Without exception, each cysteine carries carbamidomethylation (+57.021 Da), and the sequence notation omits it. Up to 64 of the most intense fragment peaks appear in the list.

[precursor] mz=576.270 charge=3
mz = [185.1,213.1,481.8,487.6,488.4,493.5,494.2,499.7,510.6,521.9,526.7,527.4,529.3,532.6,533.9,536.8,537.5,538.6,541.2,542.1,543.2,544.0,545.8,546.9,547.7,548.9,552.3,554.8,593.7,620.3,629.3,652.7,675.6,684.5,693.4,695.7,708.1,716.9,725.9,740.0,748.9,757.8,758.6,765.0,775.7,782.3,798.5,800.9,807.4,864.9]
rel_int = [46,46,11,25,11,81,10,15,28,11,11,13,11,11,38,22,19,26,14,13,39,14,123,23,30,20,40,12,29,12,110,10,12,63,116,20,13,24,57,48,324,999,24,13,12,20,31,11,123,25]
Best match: IVEQAKEM(ox)TETM(ox)ER
Reliability: 99%
Monoisotopic mass: 1725.7913 Da
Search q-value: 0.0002
Organism: Mus musculus
Neutral mass: 1725.788 Da
Residues the ladder does not order: K6-E7, M8-E10, T11-R14
Peak labels:
a(2) 185.1
b(2) 213.1
y(4) 552.3
y(9)^2 593.7
y(10)^2 629.3
y(11)^2 693.4
y(12)-H2O^2 748.9
y(12)^2 757.8
b(7) 798.5
y(13)^2 807.4

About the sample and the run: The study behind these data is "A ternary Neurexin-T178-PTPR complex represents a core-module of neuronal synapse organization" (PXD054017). The study's record names Mus musculus and Rattus norvegicus. The protease used was trypsin. Tandem mass spectra were obtained by CID. Fragments were measured at unit resolution, so match them within 0.5 m/z.